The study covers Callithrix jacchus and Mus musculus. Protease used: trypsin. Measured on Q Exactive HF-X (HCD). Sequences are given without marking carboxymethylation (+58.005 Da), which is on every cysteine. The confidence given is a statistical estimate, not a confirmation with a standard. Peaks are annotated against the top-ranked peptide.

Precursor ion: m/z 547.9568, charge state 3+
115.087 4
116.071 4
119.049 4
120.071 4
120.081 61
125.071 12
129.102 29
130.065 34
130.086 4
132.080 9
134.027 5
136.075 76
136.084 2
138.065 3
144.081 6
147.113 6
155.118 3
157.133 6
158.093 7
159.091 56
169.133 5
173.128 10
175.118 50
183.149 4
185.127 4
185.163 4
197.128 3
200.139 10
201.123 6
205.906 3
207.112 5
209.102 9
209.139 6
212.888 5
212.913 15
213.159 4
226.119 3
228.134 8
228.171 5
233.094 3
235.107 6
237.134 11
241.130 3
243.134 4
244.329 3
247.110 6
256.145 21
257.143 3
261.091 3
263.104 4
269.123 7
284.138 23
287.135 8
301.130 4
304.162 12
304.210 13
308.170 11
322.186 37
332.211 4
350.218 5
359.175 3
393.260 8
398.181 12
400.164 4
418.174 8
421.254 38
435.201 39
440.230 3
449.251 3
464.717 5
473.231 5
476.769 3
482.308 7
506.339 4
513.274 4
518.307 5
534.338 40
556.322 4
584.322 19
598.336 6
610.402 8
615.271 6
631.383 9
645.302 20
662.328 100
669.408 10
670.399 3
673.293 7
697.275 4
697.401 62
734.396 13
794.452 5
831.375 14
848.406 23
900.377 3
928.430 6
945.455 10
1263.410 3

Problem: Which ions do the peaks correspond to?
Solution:
136.075 → immonium Y
157.133 → a2
158.093 → y1-NH3
159.091 → immonium W
175.118 → y1
185.127 → b2
185.163 → VL-CO internal
200.139 → NL-CO internal
209.102 → AH internal
209.139 → HV-CO internal
213.159 → VL internal
228.134 → NL internal
233.094 → ME-CO internal
237.134 → HV internal
256.145 → PW-CO internal
261.091 → ME internal
284.138 → PW internal
287.135 → y2-NH3
301.130 → WN internal
304.162 → y2
308.170 → AHV internal
322.186 → b3
350.218 → HVL internal
359.175 → NLM internal
393.260 → a4
398.181 → PWN internal
418.174 → y3-NH3
421.254 → b4
435.201 → y3
464.717 → y7-NH3^2
473.231 → y7^2
506.339 → a5
534.338 → b5
645.302 → y5-NH3
662.328 → y5
669.408 → a6
697.401 → b6
794.452 → b7
831.375 → y6-NH3
848.406 → y6
928.430 → y7-NH3
945.455 → y7

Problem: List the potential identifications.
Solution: IAHVLYPWNLMER (confident)

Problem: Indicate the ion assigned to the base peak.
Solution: It is y5 at m/z 662.328: the last 5 residues (NLMER), charge 1+.

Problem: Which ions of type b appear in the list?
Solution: b2, b3, b4, b5, b6 and b7.

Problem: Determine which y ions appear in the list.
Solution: y1, y2, y3, y5, y6 and y7.

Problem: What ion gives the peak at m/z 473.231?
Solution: It is y7^2 at m/z 473.231: the last 7 residues (PWNLMER), charge 2+.